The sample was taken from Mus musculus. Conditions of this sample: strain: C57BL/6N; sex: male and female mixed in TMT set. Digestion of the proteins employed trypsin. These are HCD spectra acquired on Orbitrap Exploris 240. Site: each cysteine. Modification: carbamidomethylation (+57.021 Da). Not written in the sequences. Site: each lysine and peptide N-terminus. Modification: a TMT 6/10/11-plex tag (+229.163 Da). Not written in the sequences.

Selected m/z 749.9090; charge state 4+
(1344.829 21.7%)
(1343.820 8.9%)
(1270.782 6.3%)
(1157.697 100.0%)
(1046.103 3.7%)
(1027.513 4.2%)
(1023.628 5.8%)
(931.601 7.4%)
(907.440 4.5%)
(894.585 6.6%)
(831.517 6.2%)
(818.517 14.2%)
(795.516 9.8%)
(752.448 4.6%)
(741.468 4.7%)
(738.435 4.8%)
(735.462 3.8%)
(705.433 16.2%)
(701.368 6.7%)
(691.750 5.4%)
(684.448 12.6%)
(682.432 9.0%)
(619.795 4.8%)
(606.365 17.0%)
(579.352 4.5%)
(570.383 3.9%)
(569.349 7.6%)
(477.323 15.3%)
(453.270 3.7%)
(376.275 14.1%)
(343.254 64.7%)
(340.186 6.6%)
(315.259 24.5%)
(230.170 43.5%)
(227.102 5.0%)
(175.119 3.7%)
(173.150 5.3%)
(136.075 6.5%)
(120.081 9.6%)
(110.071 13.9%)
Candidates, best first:
1. LIIDFIPNHTSDKHPWFQSSR, good, 90%
Calculated monoisotopic mass: 2995.6074 Da; Precursor error: -0.2 ppm; Share of listed intensity explained: 35%; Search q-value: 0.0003; Protein: Amino acid transporter heavy chain SLC3A1 (Slc3a1, Q91WV7); Protein positions: 206-226; Order not fixed by the main ion series: I2-D4, I6-H14, P15-S20
Ions assigned:
343.254,b1
230.170,tag ion
315.259,a1
110.071,H immonium
684.448,b4
120.081,F immonium
831.517,b5
907.440,y7
175.119,y1
Another precursor seems to contribute: LPEILVETK, charge 2, m/z 750.48; its peaks: y1 376.275, y2 477.323, b3 569.349, y3 606.365, b4 682.432, y4 705.433, b5 795.516, y5 818.517, b6 894.585, y6 931.601, b7 1023.628, y8 1157.697